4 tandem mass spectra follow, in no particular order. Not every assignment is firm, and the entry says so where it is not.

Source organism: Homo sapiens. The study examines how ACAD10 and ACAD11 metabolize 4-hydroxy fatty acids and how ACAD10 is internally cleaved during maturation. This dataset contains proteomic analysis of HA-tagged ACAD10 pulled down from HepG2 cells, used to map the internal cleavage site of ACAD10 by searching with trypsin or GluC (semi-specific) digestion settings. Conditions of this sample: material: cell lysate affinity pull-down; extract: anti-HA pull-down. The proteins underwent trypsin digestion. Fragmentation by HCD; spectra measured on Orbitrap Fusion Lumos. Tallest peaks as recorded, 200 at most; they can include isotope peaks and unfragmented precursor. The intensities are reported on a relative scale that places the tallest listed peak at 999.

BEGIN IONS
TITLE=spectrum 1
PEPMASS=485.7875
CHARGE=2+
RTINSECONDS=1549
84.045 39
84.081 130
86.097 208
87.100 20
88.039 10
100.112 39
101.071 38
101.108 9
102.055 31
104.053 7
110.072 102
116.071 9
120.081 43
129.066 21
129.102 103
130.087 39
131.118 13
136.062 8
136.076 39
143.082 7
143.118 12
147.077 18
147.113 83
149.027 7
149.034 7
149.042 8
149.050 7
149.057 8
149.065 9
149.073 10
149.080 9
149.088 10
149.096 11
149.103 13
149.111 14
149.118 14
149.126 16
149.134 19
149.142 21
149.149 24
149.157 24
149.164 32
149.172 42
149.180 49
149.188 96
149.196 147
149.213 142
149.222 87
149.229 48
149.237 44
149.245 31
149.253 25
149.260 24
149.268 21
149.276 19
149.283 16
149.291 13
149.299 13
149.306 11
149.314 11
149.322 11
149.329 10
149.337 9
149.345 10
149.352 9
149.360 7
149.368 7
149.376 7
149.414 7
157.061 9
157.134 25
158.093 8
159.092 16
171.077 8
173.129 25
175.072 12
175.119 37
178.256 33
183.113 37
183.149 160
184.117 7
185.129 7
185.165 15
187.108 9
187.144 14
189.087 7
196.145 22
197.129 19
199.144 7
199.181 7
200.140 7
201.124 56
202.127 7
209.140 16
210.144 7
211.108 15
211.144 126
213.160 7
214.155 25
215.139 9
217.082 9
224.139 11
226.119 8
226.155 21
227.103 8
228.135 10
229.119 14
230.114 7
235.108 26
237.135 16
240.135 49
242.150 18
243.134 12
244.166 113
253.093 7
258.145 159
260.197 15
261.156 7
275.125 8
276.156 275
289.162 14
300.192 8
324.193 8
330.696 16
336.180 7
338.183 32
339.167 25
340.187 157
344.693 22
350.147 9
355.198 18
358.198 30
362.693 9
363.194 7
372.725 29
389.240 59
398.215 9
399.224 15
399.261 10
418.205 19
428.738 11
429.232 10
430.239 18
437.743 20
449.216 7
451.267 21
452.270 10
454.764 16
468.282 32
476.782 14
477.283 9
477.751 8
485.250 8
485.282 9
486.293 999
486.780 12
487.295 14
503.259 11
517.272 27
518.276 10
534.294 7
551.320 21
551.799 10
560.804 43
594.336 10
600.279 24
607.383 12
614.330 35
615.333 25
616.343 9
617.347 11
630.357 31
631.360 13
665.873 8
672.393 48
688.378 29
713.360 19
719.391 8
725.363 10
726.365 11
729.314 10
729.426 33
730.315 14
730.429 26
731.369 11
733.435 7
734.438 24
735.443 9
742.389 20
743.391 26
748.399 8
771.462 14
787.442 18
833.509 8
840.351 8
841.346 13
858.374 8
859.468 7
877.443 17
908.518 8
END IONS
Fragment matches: {"84.045": "E-H2O immonium", "86.097": "L/I immonium", "87.100": "L/I immonium isotope", "101.071": "a_1", "102.055": "E immonium", "158.093": "y_1-NH3", "175.119": "y_1", "214.155": "a_2", "224.139": "b_2-H2O", "242.150": "b_2", "289.162": "y_3", "324.193": "b_3-NH3", "418.205": "y_4", "476.782": "p-H2O++", "477.283": "p-H2O++ isotope", "517.272": "y_5", "518.276": "y_5 isotope", "630.357": "y_6", "631.360": "y_6 isotope", "729.426": "y_7", "730.429": "y_7 isotope"}
What it could be:
#1 QIVLVEGGR (80%)
#2 another sequence or form (20%)

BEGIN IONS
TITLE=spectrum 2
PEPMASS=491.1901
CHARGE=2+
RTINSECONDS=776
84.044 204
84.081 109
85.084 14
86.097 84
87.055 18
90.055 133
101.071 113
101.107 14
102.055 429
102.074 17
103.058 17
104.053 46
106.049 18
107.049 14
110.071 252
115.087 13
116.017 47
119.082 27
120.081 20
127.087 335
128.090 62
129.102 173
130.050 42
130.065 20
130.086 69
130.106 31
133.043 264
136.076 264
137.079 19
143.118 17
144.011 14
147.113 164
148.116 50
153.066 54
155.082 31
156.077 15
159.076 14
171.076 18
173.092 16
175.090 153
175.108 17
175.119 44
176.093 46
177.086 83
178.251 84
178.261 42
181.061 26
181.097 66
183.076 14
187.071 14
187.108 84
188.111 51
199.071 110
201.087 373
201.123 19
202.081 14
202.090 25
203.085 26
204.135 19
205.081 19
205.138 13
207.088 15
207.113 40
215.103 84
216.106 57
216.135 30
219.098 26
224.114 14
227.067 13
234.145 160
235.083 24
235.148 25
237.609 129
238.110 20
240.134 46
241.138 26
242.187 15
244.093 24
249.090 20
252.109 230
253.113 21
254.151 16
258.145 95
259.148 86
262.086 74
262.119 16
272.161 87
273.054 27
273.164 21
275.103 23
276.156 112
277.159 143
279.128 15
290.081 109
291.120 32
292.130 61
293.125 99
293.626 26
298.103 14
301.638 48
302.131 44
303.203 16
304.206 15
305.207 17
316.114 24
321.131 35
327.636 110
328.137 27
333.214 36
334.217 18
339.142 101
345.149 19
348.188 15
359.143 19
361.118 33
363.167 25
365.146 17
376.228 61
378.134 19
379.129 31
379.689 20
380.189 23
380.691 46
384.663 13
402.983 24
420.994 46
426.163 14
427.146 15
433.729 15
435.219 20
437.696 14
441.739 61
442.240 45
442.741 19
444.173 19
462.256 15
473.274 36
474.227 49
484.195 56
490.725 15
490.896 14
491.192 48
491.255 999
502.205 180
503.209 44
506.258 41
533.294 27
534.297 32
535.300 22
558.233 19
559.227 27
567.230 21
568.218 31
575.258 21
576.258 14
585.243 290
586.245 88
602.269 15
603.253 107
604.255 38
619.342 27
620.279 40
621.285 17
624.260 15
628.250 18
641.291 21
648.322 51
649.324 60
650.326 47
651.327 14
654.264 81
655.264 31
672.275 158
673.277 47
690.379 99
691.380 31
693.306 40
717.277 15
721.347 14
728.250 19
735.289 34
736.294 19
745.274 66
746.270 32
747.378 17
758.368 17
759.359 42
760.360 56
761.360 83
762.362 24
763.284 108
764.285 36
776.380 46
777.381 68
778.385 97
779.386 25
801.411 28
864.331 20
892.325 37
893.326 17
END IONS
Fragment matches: {"84.044": "E-H2O immonium", "87.055": "N immonium", "90.055": "y_1", "102.055": "E immonium", "103.058": "E immonium isotope", "110.071": "H immonium", "133.043": "C(cam) immonium", "136.076": "Y immonium", "137.079": "Y immonium isotope", "201.087": "y_2-H2O", "202.090": "y_2-H2O isotope", "219.098": "y_2", "224.114": "a_2", "235.083": "b_2-NH3", "252.109": "b_2", "253.113": "b_2 isotope", "293.125": "b_5-H2O++", "293.626": "b_5-H2O++ isotope", "302.131": "b_5++", "321.131": "b_3-H2O", "339.142": "b_3", "361.118": "y_3-H2O", "365.146": "int(NSY)", "379.129": "y_3", "484.195": "b_4-H2O", "491.192": "p++", "502.205": "b_4", "503.209": "b_4 isotope", "575.258": "a_5", "576.258": "a_5 isotope", "585.243": "b_5-H2O", "586.245": "b_5-H2O isotope", "603.253": "b_5", "604.255": "b_5 isotope", "735.289": "a_6", "736.294": "a_6 isotope", "745.274": "b_6-H2O", "746.270": "b_6-H2O isotope", "763.284": "b_6", "764.285": "b_6 isotope", "864.331": "a_7", "892.325": "b_7", "893.326": "b_7 isotope"}
What it could be:
#1 HNSYTC[+57.0215]EA (99%)
Mods: carbamidomethylation on C6
Error: -0.2 ppm
Intensity explained: 34%
Termini: one end was not made by the enzyme
Residues the ladder does not order: H1-N2

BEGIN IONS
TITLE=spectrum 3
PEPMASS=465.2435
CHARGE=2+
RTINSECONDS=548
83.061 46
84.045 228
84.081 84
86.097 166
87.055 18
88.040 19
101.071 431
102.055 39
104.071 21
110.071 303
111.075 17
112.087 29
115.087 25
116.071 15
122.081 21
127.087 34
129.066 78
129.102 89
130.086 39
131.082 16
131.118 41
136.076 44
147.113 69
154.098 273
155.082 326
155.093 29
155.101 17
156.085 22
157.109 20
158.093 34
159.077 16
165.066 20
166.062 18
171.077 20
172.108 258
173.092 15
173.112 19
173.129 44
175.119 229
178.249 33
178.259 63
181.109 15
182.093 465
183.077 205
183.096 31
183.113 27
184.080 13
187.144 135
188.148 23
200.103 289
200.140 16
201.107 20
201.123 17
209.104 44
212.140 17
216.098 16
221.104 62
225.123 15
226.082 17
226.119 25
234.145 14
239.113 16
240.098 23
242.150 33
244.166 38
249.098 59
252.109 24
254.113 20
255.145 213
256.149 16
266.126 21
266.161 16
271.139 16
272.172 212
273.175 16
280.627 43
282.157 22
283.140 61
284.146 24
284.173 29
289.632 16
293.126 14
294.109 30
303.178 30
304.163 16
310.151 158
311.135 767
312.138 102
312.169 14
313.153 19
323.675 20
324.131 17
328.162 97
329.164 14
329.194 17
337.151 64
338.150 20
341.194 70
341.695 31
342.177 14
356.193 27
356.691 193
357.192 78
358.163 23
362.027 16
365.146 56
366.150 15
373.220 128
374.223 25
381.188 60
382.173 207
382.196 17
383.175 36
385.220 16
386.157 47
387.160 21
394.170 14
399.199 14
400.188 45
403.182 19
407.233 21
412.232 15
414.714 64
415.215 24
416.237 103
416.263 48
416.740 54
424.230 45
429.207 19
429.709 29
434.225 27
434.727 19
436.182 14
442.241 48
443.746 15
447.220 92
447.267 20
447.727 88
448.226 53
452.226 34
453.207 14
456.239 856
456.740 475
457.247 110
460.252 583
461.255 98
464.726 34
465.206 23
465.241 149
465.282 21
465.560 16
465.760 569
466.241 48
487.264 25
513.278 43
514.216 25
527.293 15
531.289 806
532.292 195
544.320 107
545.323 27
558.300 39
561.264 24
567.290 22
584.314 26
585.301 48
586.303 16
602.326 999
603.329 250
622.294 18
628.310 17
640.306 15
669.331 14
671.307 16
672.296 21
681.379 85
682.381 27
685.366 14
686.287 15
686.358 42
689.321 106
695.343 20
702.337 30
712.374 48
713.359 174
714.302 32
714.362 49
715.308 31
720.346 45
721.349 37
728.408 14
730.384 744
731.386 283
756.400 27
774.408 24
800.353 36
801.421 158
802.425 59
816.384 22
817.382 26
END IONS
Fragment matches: {"84.045": "Q-NH3 immonium", "101.071": "a_1", "112.087": "R-NH3 immonium", "131.082": "int(AS-CO)", "157.109": "y_1-H2O", "158.093": "y_1-NH3", "159.077": "int(AS)", "172.108": "a_2", "173.112": "a_2 isotope", "175.119": "y_1", "182.093": "b_2-H2O", "183.077": "b_2-NH3", "183.096": "b_2-H2O isotope", "184.080": "b_2-NH3 isotope", "200.103": "b_2", "201.107": "b_2 isotope", "255.145": "y_2-NH3", "256.149": "y_2-NH3 isotope", "271.139": "int(AQA)", "272.172": "y_2", "273.175": "y_2 isotope", "310.151": "b_3-H2O", "311.135": "b_3-NH3", "312.138": "b_3-NH3 isotope", "328.162": "b_3", "329.164": "b_3 isotope", "342.177": "int(AQAA)", "356.193": "y_3-NH3", "356.691": "y_7-H2O++", "357.192": "y_7-H2O++ isotope", "373.220": "y_3", "374.223": "y_3 isotope", "381.188": "b_4-H2O", "382.173": "b_4-NH3", "383.175": "b_4-NH3 isotope", "399.199": "b_4", "442.241": "y_4-H2O", "452.226": "b_5-H2O", "453.207": "b_5-NH3", "456.239": "p-H2O++", "456.740": "p-H2O++ isotope", "460.252": "y_4", "461.255": "y_4 isotope", "465.241": "p++", "513.278": "y_5-H2O", "531.289": "y_5", "532.292": "y_5 isotope", "584.314": "y_6-H2O", "585.301": "y_6-NH3", "586.303": "y_6-NH3 isotope", "602.326": "y_6", "603.329": "y_6 isotope", "640.306": "b_7-H2O", "712.374": "y_7-H2O", "713.359": "y_7-NH3", "714.362": "y_7-NH3 isotope", "730.384": "y_7", "731.386": "y_7 isotope", "801.421": "y_8", "802.425": "y_8 isotope"}
What it could be:
#1 QAQAASTPR (99%)
Mods: none
Error: -0.2 ppm
Intensity explained: 64%
Species: Homo sapiens
Termini: one end was not made by the enzyme
Residues the ladder does not order: none

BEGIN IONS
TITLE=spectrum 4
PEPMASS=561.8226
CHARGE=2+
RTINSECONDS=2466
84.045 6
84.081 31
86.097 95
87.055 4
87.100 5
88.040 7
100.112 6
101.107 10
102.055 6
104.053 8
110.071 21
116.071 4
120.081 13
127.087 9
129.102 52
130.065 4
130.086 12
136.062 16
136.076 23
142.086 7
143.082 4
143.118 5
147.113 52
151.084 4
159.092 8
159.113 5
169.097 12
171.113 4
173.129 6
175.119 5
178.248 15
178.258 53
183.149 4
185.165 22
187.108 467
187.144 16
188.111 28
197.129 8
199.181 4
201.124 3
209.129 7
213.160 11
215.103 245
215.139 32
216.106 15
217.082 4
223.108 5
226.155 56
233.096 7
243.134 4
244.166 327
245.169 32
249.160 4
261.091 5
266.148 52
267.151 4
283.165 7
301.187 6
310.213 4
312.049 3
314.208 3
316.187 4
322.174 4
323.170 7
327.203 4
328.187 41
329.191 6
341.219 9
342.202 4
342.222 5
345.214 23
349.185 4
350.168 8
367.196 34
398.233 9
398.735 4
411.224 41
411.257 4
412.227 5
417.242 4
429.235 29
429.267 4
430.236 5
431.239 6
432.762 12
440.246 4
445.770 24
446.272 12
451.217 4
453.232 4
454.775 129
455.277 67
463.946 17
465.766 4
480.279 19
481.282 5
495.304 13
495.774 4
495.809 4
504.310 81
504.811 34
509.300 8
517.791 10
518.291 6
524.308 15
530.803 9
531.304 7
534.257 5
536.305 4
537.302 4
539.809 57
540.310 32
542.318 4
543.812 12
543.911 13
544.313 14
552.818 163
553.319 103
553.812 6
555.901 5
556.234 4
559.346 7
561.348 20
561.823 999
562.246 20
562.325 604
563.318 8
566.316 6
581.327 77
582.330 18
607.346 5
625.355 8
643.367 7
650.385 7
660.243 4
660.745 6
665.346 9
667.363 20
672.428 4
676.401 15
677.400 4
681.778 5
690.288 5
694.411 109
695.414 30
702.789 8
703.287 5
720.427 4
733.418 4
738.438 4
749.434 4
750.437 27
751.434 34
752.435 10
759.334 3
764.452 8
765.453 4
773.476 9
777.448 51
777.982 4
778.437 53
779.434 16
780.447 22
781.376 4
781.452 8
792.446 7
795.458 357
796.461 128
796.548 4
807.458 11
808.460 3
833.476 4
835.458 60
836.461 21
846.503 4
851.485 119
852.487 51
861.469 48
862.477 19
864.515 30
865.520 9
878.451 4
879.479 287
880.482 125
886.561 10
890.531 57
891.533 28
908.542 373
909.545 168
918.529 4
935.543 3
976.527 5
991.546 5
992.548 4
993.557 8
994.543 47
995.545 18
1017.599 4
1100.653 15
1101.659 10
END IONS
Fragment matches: none made
What it could be: not identified